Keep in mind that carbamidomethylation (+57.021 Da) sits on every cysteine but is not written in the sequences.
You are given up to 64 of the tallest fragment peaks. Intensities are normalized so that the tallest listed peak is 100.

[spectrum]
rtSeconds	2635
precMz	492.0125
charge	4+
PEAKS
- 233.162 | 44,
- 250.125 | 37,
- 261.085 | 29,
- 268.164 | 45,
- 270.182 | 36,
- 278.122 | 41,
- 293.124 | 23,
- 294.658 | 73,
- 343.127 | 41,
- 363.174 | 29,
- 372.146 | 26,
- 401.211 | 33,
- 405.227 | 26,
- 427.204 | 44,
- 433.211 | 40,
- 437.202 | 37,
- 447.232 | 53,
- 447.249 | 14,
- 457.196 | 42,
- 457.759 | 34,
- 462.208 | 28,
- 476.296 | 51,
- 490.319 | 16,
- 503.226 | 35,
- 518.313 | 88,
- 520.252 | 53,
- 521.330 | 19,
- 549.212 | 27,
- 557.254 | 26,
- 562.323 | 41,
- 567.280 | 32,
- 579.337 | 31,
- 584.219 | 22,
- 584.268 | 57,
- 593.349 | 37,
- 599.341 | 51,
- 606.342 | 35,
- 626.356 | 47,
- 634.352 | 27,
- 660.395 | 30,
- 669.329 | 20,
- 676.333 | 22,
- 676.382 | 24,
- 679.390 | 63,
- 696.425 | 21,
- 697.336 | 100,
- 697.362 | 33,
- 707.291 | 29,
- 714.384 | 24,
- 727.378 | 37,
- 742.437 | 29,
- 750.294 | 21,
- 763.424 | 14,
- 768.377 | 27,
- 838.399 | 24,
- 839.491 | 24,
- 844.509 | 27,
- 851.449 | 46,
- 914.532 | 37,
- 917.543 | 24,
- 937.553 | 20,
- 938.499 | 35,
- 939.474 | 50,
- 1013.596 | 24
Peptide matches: {"M[Oxidation]GHIELASPVAHIWFLK": 0.90}
Mods: oxidation on M1
Matched intensity: 20%
Bonds covered: 5 of 16
Source protein: DNA-directed RNA polymerase subunit beta' (rpoC, Q9AAU1)
Location: 103-119
Taxon: Caulobacter vibrioides
Measured neutral mass: 1964.021 Da
Order not shown by the fragments: M1-L6, S8-P9, A11-I13, W14-K17
Peak annotations: 437.202 is b4-H2O, 457.759 is y7 2+, 520.252 is b5-CH4SO, 593.349 is y4, 599.341 is y10 2+, 626.356 is y11-NH3 2+, 697.336 is b6, 768.377 is b7, 914.532 is y7, 1013.596 is y8

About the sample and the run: Sample source (organism): Caulobacter vibrioides NA1000. Sample conditions: strain: NA1000; material: whole cells. Enzyme: trypsin. MS used: timsTOF Pro.